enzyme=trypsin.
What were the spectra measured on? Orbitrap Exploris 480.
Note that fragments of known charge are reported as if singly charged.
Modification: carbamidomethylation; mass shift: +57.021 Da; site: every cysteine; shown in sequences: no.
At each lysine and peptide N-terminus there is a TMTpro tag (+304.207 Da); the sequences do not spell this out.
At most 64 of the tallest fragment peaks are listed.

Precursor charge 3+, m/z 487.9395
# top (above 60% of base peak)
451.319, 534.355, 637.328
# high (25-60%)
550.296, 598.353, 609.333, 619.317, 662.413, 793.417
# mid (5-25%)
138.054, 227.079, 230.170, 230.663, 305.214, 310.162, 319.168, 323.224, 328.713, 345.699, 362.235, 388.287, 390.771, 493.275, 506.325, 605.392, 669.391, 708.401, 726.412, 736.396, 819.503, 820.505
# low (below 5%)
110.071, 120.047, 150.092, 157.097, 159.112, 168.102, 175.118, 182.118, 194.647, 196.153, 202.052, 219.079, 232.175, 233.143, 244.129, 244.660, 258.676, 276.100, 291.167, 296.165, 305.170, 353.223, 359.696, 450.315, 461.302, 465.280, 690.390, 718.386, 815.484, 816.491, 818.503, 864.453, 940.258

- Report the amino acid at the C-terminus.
  The residue is lysine (K).

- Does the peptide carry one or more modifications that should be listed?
  Yes, it carries oxidation on M8.

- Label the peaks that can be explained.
  157.097 -> internal-VG; 219.079 -> internal-AM[Oxidation]; 244.129 -> internal-GSV; 276.100 -> internal-MGS; 291.167 -> y2-NH3(2+); 305.214 -> intact tag; 362.235 -> b1; 451.319 -> y1; 465.280 -> a2; 493.275 -> b2; 534.355 -> y2-CH4SO; 550.296 -> b3; 598.353 -> y2; 605.392 -> y3-CH4SO; 609.333 -> a4; 619.317 -> b4-H2O; 637.328 -> b4; 662.413 -> y4-CH4SO; 669.391 -> y3; 708.401 -> y4-H2O; 718.386 -> b5-H2O; 726.412 -> y4; 736.396 -> b5; 793.417 -> b6; 864.453 -> b7

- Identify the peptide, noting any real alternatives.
  GMGSVGAM[Oxidation]K
Assignment confidence: 0.99
Not ruled out: none

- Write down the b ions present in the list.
  b1, b2, b3, b4, b5, b6 and b7.